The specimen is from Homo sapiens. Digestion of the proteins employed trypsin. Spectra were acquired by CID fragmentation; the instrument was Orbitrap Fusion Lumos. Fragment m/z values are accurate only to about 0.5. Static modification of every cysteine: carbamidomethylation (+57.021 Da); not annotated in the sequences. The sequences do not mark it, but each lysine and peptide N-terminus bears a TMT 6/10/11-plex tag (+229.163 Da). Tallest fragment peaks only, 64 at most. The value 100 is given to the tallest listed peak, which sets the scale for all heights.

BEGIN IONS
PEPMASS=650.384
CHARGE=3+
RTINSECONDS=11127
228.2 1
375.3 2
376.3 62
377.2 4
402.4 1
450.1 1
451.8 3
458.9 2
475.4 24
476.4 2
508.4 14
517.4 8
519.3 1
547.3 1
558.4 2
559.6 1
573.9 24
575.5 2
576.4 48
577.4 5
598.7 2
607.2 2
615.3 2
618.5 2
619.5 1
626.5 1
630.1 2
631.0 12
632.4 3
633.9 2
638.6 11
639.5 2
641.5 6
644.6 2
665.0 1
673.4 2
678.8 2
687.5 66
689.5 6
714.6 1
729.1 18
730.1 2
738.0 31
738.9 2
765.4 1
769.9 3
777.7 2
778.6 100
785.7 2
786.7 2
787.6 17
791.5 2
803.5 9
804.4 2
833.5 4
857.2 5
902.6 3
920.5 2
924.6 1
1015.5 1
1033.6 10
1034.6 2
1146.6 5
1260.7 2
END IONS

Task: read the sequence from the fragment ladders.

The precursor at m/z 650.384, charge 3+, has a neutral mass of 1948.130 Da.

y series | from C-terminus | start H2O + H+ (19.018):
y1 376.3: +357.3 = K(+229.16)
y2 475.4: +99.1 = V
y3 576.4: +101.0 = T
y4 689.5: +113.1 = L/I
y5 803.5: +114.0 = N
Delta mass, final y ion to intact peptide (MH+): 1145.6 = unidentified residues

b series | from N-terminus | start H+ (1.007):
b? 833.5: +832.5 = unidentified residues
b? 920.5: +87.0 = S
b? 1033.6: +113.1 = L/I
b? 1146.6: +113.0 = L/I
b? 1260.7: +114.1 = N

Partial sequence: [832.5]SLLNLTVK. Mass does not tell L from I, so L stands for either.

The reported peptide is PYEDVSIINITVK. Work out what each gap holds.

832.5 Da is (tmt)-PYEDV, whose residues add up to 832.417.
Calculated mass 1948.129 Da; observed 1948.130 Da.

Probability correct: 0.99
Marked peaks: b_12-H2O++ (778.6), b_10++ (687.5), y_1 (376.3), y_3 (576.4), b_11++ (738.0), b_8++ (573.9), y_2 (475.4), b_11-H2O++ (729.1), b_12++ (787.6), b_7-H2O++ (508.4), b_9++ (631.0), b_7 (1033.6), y_5 (803.5), b_7++ (517.4), y_4 (689.5), y_3 13C (577.4), b_8 (1146.6), y_1 13C (377.2), b_5 (833.5), b_6-H2O (902.6), b_6-H2O++ (451.8), y_3-H2O (558.4), y_5-H2O (785.7), b_6 (920.5), y_5 13C (804.4), y_2 13C (476.4), b_9 (1260.7), b_7 13C (1034.6)